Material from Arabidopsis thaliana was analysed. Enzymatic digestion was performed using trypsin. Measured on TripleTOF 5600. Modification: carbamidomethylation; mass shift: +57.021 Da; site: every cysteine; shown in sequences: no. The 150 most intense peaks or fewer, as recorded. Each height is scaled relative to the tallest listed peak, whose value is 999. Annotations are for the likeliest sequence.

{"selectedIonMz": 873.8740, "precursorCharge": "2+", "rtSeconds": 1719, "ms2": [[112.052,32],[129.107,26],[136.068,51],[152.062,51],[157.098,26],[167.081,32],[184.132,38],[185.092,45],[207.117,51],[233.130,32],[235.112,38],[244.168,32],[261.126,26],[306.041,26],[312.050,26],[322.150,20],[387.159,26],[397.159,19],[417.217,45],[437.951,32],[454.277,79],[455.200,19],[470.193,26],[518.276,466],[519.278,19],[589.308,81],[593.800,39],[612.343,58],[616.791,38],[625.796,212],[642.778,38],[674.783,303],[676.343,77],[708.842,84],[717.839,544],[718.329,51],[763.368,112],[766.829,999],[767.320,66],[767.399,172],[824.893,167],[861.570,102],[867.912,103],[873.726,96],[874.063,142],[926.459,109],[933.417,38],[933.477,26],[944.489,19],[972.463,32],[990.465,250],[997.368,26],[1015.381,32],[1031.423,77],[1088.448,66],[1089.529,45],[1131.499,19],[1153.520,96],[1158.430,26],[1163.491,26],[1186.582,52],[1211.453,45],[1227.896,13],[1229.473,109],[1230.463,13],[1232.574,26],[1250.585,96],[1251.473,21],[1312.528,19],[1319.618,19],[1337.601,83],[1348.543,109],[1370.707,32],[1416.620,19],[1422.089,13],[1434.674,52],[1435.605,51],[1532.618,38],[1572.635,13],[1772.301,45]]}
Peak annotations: y2+ at 322.15; y4+ at 518.28; y5+ at 589.31; y6+ at 676.34; y7+ at 763.37; y9+ at 1031.42; y10+ at 1088.45; y11+ at 1251.47; y12+ at 1348.54; y12++ at 674.78; y13+ at 1435.61; y14+ at 1532.62; y14++ at 766.83; b11+ at 1158.43; b12+ at 1229.47; b15+ at 1572.64; y4-CH4SO+ at 454.28; y6-CH4SO+ at 612.34; y9-H3PO4+ at 933.42; y10-H3PO4+ at 990.47; y11-H3PO4+ at 1153.52; y12-H3PO4+ at 1250.59; y12-H3PO4++ at 625.80; y12-CH4SO++ at 642.78; y13-H3PO4+ at 1337.60; y14-H3PO4+ at 1434.67; y14-H3PO4++ at 717.84; b12-H3PO4+ at 1131.50; b12-H2O+ at 1211.45; p-H3PO4++ at 824.89; int(PS-CO) at 157.10; int(PS-H2O) at 167.08; int(PS) at 185.09; int(PY-CO) at 233.13; int(PY) at 261.13; y4+ 13C at 519.28; y14-H3PO4++ 13C at 718.33; y14++ 13C at 767.32; b12+ 13C at 1230.46
Interpretation: DVPSPYGS(ph)TSSAPVM(ox)R (65%); else DVPSPYGST(ph)SSAPVM(ox)R (30%)
The fragments leave the site open.